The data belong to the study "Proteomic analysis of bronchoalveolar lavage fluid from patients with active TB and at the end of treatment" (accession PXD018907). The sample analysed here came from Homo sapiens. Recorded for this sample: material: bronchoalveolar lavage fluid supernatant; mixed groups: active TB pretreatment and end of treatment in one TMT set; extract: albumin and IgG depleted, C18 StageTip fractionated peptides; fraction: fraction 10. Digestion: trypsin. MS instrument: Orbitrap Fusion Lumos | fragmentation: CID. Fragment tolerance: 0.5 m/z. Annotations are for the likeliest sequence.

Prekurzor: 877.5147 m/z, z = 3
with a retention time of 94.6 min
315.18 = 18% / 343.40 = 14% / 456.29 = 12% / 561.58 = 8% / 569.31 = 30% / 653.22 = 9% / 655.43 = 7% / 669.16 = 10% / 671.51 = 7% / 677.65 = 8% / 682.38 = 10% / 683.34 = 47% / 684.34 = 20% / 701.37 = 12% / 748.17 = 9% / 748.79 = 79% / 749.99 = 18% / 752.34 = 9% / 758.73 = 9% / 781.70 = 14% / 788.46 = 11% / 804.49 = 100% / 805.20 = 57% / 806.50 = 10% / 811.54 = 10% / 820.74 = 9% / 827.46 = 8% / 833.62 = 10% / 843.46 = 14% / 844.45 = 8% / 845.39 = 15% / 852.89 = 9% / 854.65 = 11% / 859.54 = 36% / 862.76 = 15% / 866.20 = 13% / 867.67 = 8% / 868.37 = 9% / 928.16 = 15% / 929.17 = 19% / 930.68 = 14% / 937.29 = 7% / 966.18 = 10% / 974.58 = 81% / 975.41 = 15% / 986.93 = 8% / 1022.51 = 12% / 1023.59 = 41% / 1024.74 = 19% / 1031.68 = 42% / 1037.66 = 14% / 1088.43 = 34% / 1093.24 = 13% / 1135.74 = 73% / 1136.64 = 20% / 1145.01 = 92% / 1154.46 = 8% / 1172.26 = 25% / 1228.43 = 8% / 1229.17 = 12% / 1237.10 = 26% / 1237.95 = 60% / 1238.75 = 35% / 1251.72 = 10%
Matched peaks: 315.18: a1, 343.40: b1, 456.29: b2, 569.31: b3, 655.43: a4, 683.34: b4, 684.34: b4 iso1, 748.79: b9^2, 804.49: y13^2, 811.54: b11-H2O^2, 820.74: b11^2, 827.46: y8-NH3, 937.29: b13^2, 974.58: y16^2, 986.93: b14^2, 1023.59: b7, 1024.74: b7 iso1, 1031.68: y17^2, 1088.43: y18^2, 1093.24: b16^2, 1135.74: y11, 1136.64: y11 iso1, 1145.01: y19^2, 1172.26: b18^2, 1229.17: b19^2
Proposed peptide: (tmt)-ILLNPQDK(tmt)DGSFSVVITGLR - 0.99
Molecular formula: C113[13C]8H202N28[15N]2O34
Theoretical neutral mass: 2629.5209 Da
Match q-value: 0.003
Organism: Homo sapiens
Precursor neutral mass: 2629.522 Da